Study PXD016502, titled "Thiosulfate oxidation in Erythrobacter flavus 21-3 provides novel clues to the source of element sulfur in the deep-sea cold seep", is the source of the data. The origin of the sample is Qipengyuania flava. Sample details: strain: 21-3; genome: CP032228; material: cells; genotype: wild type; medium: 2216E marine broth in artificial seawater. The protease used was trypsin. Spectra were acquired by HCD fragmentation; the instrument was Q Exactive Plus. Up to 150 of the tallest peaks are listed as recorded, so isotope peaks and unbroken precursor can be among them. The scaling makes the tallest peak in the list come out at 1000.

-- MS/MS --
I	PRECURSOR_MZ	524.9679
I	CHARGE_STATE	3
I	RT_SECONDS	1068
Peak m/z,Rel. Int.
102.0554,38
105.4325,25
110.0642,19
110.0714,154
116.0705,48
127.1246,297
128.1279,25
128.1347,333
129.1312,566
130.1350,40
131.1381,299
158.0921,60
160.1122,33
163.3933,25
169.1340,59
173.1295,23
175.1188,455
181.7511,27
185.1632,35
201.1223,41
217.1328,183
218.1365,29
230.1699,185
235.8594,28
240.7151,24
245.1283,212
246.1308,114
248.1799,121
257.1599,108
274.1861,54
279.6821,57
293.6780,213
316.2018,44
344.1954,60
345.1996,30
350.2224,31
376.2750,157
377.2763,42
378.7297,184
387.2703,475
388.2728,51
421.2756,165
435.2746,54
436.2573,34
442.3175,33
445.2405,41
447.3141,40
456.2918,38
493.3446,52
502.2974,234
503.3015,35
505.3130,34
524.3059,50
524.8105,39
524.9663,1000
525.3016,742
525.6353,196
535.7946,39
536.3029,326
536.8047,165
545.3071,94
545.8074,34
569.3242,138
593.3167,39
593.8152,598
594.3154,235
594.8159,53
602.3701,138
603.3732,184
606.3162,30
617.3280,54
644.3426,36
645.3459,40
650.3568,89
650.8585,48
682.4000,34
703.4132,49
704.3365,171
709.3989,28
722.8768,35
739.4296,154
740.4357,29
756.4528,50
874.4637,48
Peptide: [+229.1629]-RAELGISDN[+0.9840]LVR
Match probability: 99%
Modified residues: a TMT 6/10/11-plex tag on the N-terminus and deamidation on N9
Formula: C64[13C]4H118N19[15N]O22
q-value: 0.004
Precursor neutral mass: 1571.882 Da
Order not fixed by the main ion series: R1-E3
Peak annotations:
m/z 102.06: immonium E
m/z 127.12: tag reporter
m/z 128.13: tag reporter
m/z 128.13: tag reporter
m/z 129.13: tag reporter
m/z 130.14: tag reporter
m/z 131.14: tag reporter
m/z 158.09: y1-NH3
m/z 173.13: internal IS-CO
m/z 175.12: y1
m/z 201.12: internal IS
m/z 230.17: whole tag
m/z 257.16: y2-NH3
m/z 274.19: y2
m/z 293.68: b3++
m/z 350.22: b4++
m/z 378.73: b5++
m/z 387.27: y3
m/z 388.27: y3 isotope
m/z 435.27: b6++
m/z 502.30: y4
m/z 503.30: y4 isotope
m/z 524.97: p+++
m/z 525.30: p+++ isotope
m/z 525.64: p+++ 2nd isotope
m/z 536.30: b8++
m/z 536.80: b8++ isotope
m/z 569.32: b3-NH3
m/z 593.82: b9++
m/z 594.32: b9++ isotope
m/z 594.82: b9++ 2nd isotope
m/z 617.33: y5
m/z 650.36: b10++
m/z 650.86: b10++ isotope
m/z 682.40: b4-NH3
m/z 739.43: b5-NH3
m/z 740.44: b5-NH3 isotope
m/z 756.45: b5
m/z 874.46: y8